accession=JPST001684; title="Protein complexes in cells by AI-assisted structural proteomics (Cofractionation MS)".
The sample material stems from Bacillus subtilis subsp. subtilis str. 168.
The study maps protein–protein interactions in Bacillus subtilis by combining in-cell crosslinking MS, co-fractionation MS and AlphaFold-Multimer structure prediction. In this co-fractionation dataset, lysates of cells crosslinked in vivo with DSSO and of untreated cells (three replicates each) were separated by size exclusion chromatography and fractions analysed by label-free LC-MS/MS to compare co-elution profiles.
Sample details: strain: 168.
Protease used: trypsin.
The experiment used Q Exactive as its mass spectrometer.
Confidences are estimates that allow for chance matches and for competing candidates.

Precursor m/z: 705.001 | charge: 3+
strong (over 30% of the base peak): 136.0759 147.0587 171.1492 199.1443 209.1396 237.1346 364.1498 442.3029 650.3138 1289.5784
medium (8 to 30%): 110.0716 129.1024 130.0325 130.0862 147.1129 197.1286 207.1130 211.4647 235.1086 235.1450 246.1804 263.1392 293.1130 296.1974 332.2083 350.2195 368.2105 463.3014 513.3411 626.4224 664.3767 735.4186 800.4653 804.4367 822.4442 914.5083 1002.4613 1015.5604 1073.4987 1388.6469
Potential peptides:
1. VVYAEYVSEATNHPNYEK [probable, 90%]
Modified residues: none; Elemental formula: C95H137N23O32; Monoisotopic mass: 2111.9800 Da; From protein: Thiol peroxidase (tpx, P80864); Position in protein: 140-157; Measured neutral mass: 2111.981 Da
Fragment matches:
mz,ion
110.0716,imm(H)
129.1024,y1-H2O
130.0862,y1-NH3
136.0759,imm(Y)
147.1129,y1
171.1492,a2
199.1443,b2
364.1498,internal YAE
650.3138,y5
1002.4613,y8
1073.4987,y9
1289.5784,y11
1388.6469,y12